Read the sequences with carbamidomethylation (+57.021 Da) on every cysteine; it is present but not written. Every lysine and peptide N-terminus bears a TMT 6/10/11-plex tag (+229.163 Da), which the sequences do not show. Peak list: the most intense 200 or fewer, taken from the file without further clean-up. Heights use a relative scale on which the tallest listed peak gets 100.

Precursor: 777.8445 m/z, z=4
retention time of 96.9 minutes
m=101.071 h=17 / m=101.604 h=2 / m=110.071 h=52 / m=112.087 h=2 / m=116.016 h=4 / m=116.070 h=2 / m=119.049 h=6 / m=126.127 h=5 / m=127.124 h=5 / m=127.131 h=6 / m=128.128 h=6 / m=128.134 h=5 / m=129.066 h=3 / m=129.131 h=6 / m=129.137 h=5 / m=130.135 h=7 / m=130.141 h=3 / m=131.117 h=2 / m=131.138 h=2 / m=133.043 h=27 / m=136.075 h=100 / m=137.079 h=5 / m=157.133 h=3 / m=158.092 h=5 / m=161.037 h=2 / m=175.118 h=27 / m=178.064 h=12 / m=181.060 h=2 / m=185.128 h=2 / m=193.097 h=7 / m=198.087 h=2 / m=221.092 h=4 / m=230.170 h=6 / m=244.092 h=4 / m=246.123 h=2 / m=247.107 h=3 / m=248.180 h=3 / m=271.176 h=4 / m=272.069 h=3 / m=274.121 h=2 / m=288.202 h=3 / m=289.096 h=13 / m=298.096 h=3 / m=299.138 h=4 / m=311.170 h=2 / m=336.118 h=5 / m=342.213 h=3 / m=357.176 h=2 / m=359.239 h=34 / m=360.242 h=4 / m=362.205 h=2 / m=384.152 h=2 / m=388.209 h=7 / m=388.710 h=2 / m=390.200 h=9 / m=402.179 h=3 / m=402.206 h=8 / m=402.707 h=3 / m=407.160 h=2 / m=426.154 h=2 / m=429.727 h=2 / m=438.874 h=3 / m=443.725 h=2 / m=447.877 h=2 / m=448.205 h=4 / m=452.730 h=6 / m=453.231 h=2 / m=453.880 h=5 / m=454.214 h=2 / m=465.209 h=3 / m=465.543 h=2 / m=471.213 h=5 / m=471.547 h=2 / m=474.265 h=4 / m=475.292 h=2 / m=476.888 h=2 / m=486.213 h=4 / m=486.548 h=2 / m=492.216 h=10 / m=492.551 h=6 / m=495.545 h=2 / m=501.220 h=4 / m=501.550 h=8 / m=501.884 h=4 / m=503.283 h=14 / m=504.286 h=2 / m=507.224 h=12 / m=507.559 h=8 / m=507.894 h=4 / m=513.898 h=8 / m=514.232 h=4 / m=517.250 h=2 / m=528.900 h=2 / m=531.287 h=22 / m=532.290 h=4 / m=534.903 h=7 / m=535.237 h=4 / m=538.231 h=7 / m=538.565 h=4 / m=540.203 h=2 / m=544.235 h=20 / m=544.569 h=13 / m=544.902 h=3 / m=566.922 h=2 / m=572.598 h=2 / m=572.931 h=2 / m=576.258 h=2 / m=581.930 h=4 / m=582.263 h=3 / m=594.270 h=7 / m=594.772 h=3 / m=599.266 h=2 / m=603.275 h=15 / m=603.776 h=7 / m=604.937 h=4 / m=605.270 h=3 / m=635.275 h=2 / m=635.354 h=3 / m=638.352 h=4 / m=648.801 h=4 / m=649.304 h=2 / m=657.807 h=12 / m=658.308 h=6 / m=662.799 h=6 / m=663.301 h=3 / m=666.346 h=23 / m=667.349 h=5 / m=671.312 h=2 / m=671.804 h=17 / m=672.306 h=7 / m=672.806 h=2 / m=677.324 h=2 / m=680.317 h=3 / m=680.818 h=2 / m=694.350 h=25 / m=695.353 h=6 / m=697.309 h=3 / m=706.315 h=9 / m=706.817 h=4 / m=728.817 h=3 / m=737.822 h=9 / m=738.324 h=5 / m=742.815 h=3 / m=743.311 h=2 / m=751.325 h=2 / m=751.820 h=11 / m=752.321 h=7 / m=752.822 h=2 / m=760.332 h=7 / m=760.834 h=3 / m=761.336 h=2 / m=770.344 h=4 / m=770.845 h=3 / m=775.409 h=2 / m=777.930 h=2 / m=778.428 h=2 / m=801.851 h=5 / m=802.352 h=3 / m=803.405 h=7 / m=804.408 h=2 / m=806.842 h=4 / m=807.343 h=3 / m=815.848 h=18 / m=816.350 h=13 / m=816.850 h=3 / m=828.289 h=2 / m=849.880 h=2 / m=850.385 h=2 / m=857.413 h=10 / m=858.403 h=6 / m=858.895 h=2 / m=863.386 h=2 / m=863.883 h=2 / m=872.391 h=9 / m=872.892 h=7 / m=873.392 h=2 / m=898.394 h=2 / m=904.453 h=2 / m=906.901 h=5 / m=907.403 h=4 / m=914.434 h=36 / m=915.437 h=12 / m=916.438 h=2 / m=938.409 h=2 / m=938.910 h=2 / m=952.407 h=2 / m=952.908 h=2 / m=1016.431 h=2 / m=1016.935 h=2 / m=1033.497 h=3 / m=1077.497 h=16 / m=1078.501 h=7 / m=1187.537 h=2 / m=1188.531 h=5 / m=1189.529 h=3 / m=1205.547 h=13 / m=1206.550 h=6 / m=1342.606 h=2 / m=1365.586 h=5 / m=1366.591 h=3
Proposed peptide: CLYHTEGDHCQLCQYGYYGDALR (almost certain, 99%)
Formula: C131[13C]4H195N36[15N]O42S3
Theoretical neutral mass: 3107.3527 Da
Mass error: -1.2 ppm
Bonds covered: 21 of 22
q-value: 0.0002
Source protein: Laminin subunit beta-1 (Lamb1, P02469)
Residues: 1000-1022
Species: Mus musculus
Neutral mass: 3107.349 Da
Order not shown by the fragments: G7-D8
Fragment assignments: [(136.075, "immonium Y"), (110.071, "immonium H"), (914.434, "y(8)"), (359.239, "y(3)"), (133.043, "immonium C(cam)"), (175.118, "y(1)"), (694.350, "y(6)"), (666.346, "b(3)"), (531.287, "y(5)"), (544.235, "b(11)^3+"), (815.848, "b(11)^2+"), (671.804, "b(9)^2+"), (101.071, "immonium Q"), (1077.497, "y(9)"), (603.275, "b(8)^2+"), (503.283, "b(2)"), (1205.547, "b(8)"), (544.569, "b(11)^3+ 13C"), (289.096, "internal CQ"), (816.350, "b(11)^2+ 13C"), (915.437, "y(8) 13C"), (751.820, "b(10)^2+"), (857.413, "y(7)"), (390.200, "b(1)"), (872.391, "b(12)^2+"), (402.206, "b(4)^2+"), (501.550, "b(10)^3+"), (672.306, "b(9)^2+ 13C"), (193.097, "internal YG-28"), (1078.501, "y(9) 13C"), (130.135, "reporter"), (803.405, "b(4)"), (752.321, "b(10)^2+ 13C"), (594.270, "b(8)-18^2+"), (603.776, "b(8)^2+ 13C"), (872.892, "b(12)^2+ 13C"), (1206.550, "b(8) 13C"), (129.131, "reporter"), (695.353, "y(6) 13C"), (128.128, "reporter"), (230.170, "intact tag"), (662.799, "b(9)-18^2+"), (127.131, "reporter"), (452.730, "b(5)^2+"), (667.349, "b(3) 13C"), (129.137, "reporter"), (128.134, "reporter"), (137.079, "immonium Y 13C"), (1365.586, "y(11)"), (127.124, "reporter"), (158.092, "y(1)-17"), (1188.531, "y(10)-17"), (336.118, "internal YGD"), (126.127, "reporter"), (501.884, "b(10)^3+ 13C"), (448.205, "b(9)^3+"), (221.092, "internal YG"), (271.176, "y(2)-17"), (360.242, "y(3) 13C"), (806.842, "b(11)-18^2+"), (638.352, "a(3)"), (244.092, "internal GDA"), (532.290, "y(5) 13C"), (474.265, "y(4)"), (581.930, "b(12)^3+"), (594.772, "b(8)-18^2+ 13C"), (663.301, "b(9)-18^2+ 13C"), (582.263, "b(12)^3+ 13C"), (402.179, "internal YHT"), (544.902, "b(11)^3+ 13C2"), (816.850, "b(11)^2+ 13C2"), (1033.497, "b(6)"), (298.096, "internal HC"), (288.202, "y(2)"), (742.815, "b(10)-18^2+"), (130.141, "reporter"), (807.343, "b(11)-18^2+ 13C"), (157.133, "internal AL-28"), (402.707, "b(4)^2+ 13C"), (1189.529, "y(10)-17 13C"), (1366.591, "y(11) 13C"), (342.213, "y(3)-17"), (952.908, "b(13)^2+ 13C"), (1016.431, "b(14)^2+"), (952.407, "b(13)^2+"), (475.292, "a(2)"), (517.250, "b(6)^2+"), (775.409, "a(4)"), (1187.537, "b(8)-18"), (131.138, "reporter"), (863.883, "b(12)-18^2+ 13C"), (743.311, "b(10)-18^2+ 13C"), (904.453, "b(5)"), (443.725, "b(5)-18^2+"), (752.822, "b(10)^2+ 13C2"), (274.121, "internal LC"), (677.324, "y(6)-17"), (863.386, "b(12)-18^2+"), (672.806, "b(9)^2+ 13C2"), (185.128, "internal AL"), (426.154, "internal HCQ"), (112.087, "immonium R-17"), (504.286, "b(2) 13C"), (1016.935, "b(14)^2+ 13C"), (804.408, "b(4) 13C"), (384.152, "internal YGY"), (635.275, "b(13)^3+"), (751.325, "b(16)^3+"), (1342.606, "b(9)"), (362.205, "a(1)"), (916.438, "y(8) 13C2"), (453.231, "b(5)^2+ 13C"), (873.392, "b(12)^2+ 13C2"), (357.176, "internal GDAL")]

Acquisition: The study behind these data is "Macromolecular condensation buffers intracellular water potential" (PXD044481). The sample originates from Mus musculus. Experimental condition: material: primary lung fibroblasts; tmt channels: control, hypoosmotic, hyperosmotic, low temperature, high temperature (duplicates) mixed in one run. The protease here was trypsin. Recorded with HCD fragmentation (instrument: Q Exactive).